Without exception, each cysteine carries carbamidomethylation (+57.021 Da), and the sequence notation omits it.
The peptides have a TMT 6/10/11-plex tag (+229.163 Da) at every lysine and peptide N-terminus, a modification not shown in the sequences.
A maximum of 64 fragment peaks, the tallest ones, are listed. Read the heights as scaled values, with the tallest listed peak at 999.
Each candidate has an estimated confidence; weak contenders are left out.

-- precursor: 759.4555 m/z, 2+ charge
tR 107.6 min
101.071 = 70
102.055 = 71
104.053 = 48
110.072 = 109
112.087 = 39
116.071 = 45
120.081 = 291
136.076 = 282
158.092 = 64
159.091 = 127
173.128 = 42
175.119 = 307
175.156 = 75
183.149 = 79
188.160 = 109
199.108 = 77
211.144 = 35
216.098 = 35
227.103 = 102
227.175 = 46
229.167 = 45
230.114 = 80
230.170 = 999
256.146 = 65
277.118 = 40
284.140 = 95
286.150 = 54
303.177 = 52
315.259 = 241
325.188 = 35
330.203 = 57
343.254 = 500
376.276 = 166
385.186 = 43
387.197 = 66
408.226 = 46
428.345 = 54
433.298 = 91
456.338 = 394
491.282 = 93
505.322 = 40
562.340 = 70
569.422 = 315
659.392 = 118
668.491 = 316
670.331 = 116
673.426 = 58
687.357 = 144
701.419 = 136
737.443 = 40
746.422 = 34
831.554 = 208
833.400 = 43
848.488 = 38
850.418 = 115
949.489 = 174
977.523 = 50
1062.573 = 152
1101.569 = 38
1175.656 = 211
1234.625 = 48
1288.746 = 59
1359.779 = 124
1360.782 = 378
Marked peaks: {"101.071": "immonium Q", "112.087": "immonium R-NH3", "136.076": "immonium Y", "158.092": "y1-NH3", "159.091": "immonium W", "175.119": "y1", "227.175": "int. LI", "230.114": "int. TQ", "230.170": "cleaved tag", "256.146": "int. PW-CO", "284.140": "int. PW", "286.150": "y2-NH3", "303.177": "y2", "315.259": "a1", "343.254": "b1", "385.186": "int. PWT", "387.197": "y3-NH3", "428.345": "a2", "456.338": "b2", "569.422": "b3", "668.491": "b4", "670.331": "y5-NH3", "687.357": "y5", "831.554": "b5", "833.400": "y6-NH3", "850.418": "y6", "949.489": "y7", "1062.573": "y8", "1175.656": "y9"}
Best match: LLIVYPWTQR - confident
Intensity explained: 65% | Backbone bonds with an ion: 7 of 9 | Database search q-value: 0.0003 | Precursor neutral mass: 1516.896 Da

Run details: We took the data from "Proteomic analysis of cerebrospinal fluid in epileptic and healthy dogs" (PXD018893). Biological source: Canis lupus familiaris. Protease: trypsin. The experiment used Q Exactive Plus as its mass spectrometer.